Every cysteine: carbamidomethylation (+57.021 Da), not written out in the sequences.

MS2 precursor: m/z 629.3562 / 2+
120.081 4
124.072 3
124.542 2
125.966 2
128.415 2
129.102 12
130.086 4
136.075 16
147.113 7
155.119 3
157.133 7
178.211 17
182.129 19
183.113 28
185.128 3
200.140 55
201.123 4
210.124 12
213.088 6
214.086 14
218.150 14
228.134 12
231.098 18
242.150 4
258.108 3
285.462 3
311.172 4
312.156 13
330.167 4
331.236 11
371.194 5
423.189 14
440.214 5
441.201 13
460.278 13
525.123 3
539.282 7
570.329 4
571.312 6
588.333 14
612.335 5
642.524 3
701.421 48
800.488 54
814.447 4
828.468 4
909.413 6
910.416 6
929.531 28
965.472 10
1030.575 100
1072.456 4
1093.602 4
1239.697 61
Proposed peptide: QVTEVLQELAK
Conf.: 0.99
Mods: none
Chemical formula: C55H96N14O19
Source protein: Glutaredoxin-3 (LOC113505840, A0A7E5WW12)
Protein positions: 36-46
Precursor neutral mass: 1256.698 Da
Order not fixed by the main ion series: Q1-V2
Assigned peaks: y1-H2O 129.102; y1-NH3 130.086; y1 147.113; internal-LA-CO 157.133; internal-LA 185.128; a2 200.140; y2-NH3 201.123; b2-H2O 210.124; internal-TE-H2O 213.088; y2 218.150; b2 228.134; internal-TE 231.098; internal-LQ 242.150; internal-QE 258.108; b3-H2O 311.172; b3-NH3 312.156; internal-VTE 330.167; y3 331.236; internal-LQE 371.194; b4-H2O 440.214; b4-NH3 441.201; y4 460.278; b5-H2O 539.282; y5-H2O 570.329; y5-NH3 571.312; y5 588.333; y6 701.421; y7 800.488; y8 929.531; y9 1030.575; b10-H2O 1093.602

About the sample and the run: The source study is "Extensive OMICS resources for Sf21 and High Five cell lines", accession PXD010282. Species in the dataset: Spodoptera frugiperda and Trichoplusia ni. Cleaved with trypsin. Fragment peaks have been charge-reduced to 1+ wherever their charge could be determined.